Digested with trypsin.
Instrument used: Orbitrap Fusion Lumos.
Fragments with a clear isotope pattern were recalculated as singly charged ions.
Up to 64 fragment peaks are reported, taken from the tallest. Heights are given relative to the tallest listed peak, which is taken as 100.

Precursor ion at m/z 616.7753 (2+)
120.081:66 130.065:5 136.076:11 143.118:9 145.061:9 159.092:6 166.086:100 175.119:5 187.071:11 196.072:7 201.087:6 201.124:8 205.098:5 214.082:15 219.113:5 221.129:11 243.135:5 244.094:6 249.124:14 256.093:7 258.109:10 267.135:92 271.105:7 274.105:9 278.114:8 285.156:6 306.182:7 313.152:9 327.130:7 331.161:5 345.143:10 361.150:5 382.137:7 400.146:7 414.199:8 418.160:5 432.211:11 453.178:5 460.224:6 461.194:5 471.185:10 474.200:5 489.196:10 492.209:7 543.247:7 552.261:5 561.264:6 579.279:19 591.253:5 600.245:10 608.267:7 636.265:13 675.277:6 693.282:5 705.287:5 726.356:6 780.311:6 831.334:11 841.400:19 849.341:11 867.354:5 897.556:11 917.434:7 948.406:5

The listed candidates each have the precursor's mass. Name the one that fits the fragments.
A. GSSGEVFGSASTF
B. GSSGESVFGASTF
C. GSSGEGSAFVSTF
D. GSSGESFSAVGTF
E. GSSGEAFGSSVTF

Selected: E, GSSGEAFGSSVTF.

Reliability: 99%
Marked peaks:
| m/z | ion |
|---|---|
| 120.081 | Imm-F |
| 145.061 | b2 |
| 166.086 | y1 |
| 187.071 | int(GE) |
| 201.087 | int(EA) |
| 201.124 | int(VT) |
| 205.098 | int(FG) |
| 214.082 | b3-H2O |
| 219.113 | int(AF) |
| 249.124 | y2-H2O |
| 256.093 | int(SGE-H2O) |
| 258.109 | int(GEA) |
| 267.135 | y2 |
| 271.105 | b4-H2O |
| 274.105 | int(SGE) |
| 331.161 | int(GSSV) |
| 345.143 | int(SGEA) |
| 400.146 | b5-H2O |
| 418.160 | b5 |
| 471.185 | b6-H2O |
| 489.196 | b6 |
| 579.279 | y6-H2O |
| 608.267 | precursor-NH3²⁺ |
| 636.265 | b7 |
| 675.277 | b8-H2O |
| 693.282 | b8 |
| 726.356 | y7-H2O |
| 780.311 | b9 |
| 849.341 | b10-H2O |
| 867.354 | b10 |
| 948.406 | b11-H2O |